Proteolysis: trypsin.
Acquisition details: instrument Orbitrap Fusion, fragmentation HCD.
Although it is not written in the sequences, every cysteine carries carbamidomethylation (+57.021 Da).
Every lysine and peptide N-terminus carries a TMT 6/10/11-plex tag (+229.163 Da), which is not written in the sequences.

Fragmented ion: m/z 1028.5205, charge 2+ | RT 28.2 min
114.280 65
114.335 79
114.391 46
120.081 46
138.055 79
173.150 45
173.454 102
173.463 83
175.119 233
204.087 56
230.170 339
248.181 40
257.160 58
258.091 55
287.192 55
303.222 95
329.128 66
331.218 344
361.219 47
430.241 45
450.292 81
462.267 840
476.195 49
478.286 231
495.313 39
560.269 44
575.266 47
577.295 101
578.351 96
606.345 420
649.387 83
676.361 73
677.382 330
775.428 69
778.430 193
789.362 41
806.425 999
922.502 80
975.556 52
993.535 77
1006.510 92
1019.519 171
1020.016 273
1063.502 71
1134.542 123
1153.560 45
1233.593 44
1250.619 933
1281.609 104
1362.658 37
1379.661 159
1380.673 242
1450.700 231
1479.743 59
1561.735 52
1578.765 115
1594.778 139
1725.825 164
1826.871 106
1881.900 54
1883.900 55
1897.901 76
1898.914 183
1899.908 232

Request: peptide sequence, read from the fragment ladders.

A precursor at m/z 1028.5205 with charge 2+ means a neutral mass of 2055.026 Da.

Reading from the C-terminal end, the y series starts at water plus a proton (19.018):
y1 175.119: +156.101 = R
y3 361.219: +186.100 = a mass that would fit S + V
y4 462.267: +101.048 = T
y5 577.295: +115.028 = D
y6 676.361: +99.066 = V
y7 775.428: +99.067 = V
y8 922.502: +147.074 = F
y9 993.535: +71.033 = A
y10 1153.560: +160.025 = C(+57.02)
y11 1250.619: +97.059 = P
y12 1379.661: +129.042 = E
y13 1450.700: +71.039 = A
y14 1578.765: +128.065 = Q
y15 1725.825: +147.060 = F
End of the y ladder to MH+: 330.21 = T with the terminal +229.16

b ladder (N-terminus first), start = proton (1.007):
b1 331.218: +330.211 = T with the terminal +229.16
b2 478.286: +147.068 = F
b3 606.345: +128.059 = Q
b4 677.382: +71.037 = A
b5 806.425: +129.043 = E
b7 1063.502: +257.077 = a mass that would fit C(+57.02) + P
b8 1134.542: +71.040 = A
b9 1281.609: +147.067 = F
b10 1380.673: +99.064 = V
b11 1479.743: +99.070 = V
b12 1594.778: +115.035 = D

What the steps support is TFQAEPCAFVVDT<gap 186.100>R; they leave the rest open.

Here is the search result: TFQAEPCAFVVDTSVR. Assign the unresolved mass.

186.100 = SV (calculated 186.100)
Calculated mass 2055.030 Da; observed 2055.026 Da.

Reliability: 0.99
Fragment annotation:
120.081 immonium F
175.119 y1+
230.170 tag ion
257.160 y2-NH3+
258.091 internal PC
303.222 a1+
329.128 internal PCA
331.218 b1+
361.219 y3+
450.292 a2+
462.267 y4+
476.195 internal PCAF
478.286 b2+
560.269 y5-NH3+
575.266 internal PCAFV
577.295 y5+
578.351 a3+
606.345 b3+
649.387 a4+
676.361 y6+
677.382 b4+
775.428 y7+
778.430 a5+
806.425 b5+
922.502 y8+
993.535 y9+
1019.519 prec-H2O++
1020.016 prec-NH3++
1063.502 b7+
1134.542 b8+
1153.560 y10+
1233.593 y11-NH3+
1250.619 y11+
1281.609 b9+
1379.661 y12+
1380.673 b10+
1450.700 y13+
1479.743 b11+
1561.735 y14-NH3+
1578.765 y14+
1594.778 b12+
1725.825 y15+